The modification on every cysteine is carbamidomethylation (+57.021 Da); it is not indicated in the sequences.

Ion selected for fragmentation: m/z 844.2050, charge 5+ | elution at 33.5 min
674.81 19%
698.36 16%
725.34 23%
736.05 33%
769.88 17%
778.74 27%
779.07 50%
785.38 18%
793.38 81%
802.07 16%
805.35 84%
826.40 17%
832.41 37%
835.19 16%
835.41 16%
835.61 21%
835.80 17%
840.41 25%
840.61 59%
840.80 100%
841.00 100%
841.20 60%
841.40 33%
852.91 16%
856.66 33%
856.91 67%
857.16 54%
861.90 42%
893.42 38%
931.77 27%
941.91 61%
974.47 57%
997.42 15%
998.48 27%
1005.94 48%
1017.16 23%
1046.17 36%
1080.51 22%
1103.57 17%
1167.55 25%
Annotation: 674.81 (y11++) | 725.34 (y12++ +T) | 805.35 (y13++ +C) | 861.90 (y14++ +I) | 941.91 (y15++ +C) | 1005.94 (y16++ +Q) | 893.42 (y22+++) | 931.77 (y23+++ +D) | 974.47 (y24+++ +K) | 1017.16 (y25+++ +K) | 1046.17 (y26+++ +S) | 793.38 (b7) | 1080.51 (b9 +TW) | 1167.55 (b10 +S) | 769.88 (b13++ +KKD) | 698.36 (b18+++) | 1103.57 (b19++ +L) | 736.05 (b19+++) | 778.74 (b20+++ +Q) | 997.42 (y16-NH3++) | 840.41 (prec-H2O^5) | 840.61 (prec-NH3^5) | 779.07 (b20+++ 13C) | 840.80 (prec-NH3^5 13C) | 841.00 (prec-NH3^5 13C2) | 841.20 (prec-NH3^5 13C3)
ID: TSYRIGDTWSKKDNRGNLLQCICTGNGRGEWKCER at M+1
Probability correct: 85%
Could also be: none found
Mods: only the fixed ones | Elemental formula: C175H279N59O57S3 | Theoretical neutral mass: 4214.9909 Da | Matched intensity: 74% | Protein: Fibronectin (FN1, P02751) | Precursor neutral mass: 4215.989 Da (M+1 peak) | Order not shown by the fragments: T1-D7, T8-W9, N14-L18, G25-R35

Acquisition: The origin of the sample is Homo sapiens. Sample details: strain: primary adipose-derived stem cells; medium: StemPro E8 serum- and albumin-free medium; time: 24 h preconditioning; method: nanoUPLC C18 reversed phase, Q Exactive Plus, positive mode, label-free. The protease used was trypsin. MS/MS fragmentation: HCD.